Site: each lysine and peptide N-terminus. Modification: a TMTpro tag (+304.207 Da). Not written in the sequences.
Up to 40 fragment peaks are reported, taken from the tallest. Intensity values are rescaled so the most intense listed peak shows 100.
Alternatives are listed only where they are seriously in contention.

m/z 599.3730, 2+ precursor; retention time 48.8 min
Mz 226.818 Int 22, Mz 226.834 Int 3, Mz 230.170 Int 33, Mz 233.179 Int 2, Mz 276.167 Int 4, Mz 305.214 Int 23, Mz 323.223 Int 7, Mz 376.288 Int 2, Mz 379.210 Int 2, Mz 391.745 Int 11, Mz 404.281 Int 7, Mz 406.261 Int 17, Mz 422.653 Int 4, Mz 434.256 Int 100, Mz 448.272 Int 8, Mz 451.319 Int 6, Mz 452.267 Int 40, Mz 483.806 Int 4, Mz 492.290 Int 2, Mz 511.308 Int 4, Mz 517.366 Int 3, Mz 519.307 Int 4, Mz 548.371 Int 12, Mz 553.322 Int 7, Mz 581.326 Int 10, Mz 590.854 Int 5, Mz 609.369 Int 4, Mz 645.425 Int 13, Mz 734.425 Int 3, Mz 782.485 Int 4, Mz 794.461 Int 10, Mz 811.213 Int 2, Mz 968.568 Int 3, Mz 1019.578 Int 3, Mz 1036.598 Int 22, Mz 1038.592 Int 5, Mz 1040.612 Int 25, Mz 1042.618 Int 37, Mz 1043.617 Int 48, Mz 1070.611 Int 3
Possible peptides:
* VLQHIAGR - very likely
Modified residues: only the fixed ones | Chemical formula: C47[13C]7H93N15[15N]2O13 | Precursor error: +0.0 ppm | Explained intensity: 17% | Order not shown by the fragments: I5-A6, G7-R8
Ion assignments: 553.322 = y5, 794.461 = y7, 404.281 = b1, 517.366 = b2, 645.425 = b3, 782.485 = b4, 391.745 = b4++, 483.806 = b6++, 376.288 = a1, 590.854 = prec-NH3++, 305.214 = cleaved tag

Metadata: The digest was prepared with trypsin. Data were collected on Orbitrap Fusion Lumos.